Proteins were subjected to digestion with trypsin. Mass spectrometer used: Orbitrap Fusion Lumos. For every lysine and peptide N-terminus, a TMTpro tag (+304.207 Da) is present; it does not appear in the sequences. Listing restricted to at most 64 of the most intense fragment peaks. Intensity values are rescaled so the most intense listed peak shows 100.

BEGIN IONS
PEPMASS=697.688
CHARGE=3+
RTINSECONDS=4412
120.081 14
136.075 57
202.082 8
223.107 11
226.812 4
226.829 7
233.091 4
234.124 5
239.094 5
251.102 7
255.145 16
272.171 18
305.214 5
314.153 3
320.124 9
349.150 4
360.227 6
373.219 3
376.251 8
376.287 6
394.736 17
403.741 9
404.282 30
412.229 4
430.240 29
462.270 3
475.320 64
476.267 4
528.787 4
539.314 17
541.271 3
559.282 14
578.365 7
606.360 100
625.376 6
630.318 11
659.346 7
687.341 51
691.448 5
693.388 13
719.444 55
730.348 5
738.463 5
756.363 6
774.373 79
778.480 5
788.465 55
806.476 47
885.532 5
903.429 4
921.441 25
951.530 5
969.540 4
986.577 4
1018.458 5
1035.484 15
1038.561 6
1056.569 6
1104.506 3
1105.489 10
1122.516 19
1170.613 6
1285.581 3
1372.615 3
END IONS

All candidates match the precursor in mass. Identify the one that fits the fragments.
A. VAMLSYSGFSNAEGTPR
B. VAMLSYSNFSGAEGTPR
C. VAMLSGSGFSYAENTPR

VAMLSYSNFSGAEGTPR, listed as B.

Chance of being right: 99%
Interpreted peaks: {"b3": 606.360, "y8": 774.373, "b2": 475.320, "Y immonium": 136.075, "b5-H2O": 788.465, "b4": 719.444, "y7": 687.341, "b5": 806.476, "b1": 404.282, "y4": 430.240, "y9": 921.441, "y11": 1122.516, "y2": 272.171, "y2-NH3": 255.145, "y10": 1035.484, "F immonium": 120.081, "y5": 559.282, "int SY-CO": 223.107, "y6": 630.318, "y11-NH3": 1105.489, "int SN": 202.082, "int SY": 251.102, "a3": 578.365, "a1": 376.287, "b7-H2O": 1038.561, "b8": 1170.613, "y8-H2O": 756.363, "b7": 1056.569, "tag ion": 305.214, "y10-NH3": 1018.458, "a4": 691.448, "a5": 778.480, "b6-H2O": 951.530, "y4-H2O": 412.229, "b6": 969.540, "int SNF": 349.150, "int SY-H2O": 233.091, "y9-H2O": 903.429, "y13": 1372.615, "y5-H2O": 541.271, "y11-H2O": 1104.506, "y3": 373.219, "y12": 1285.581}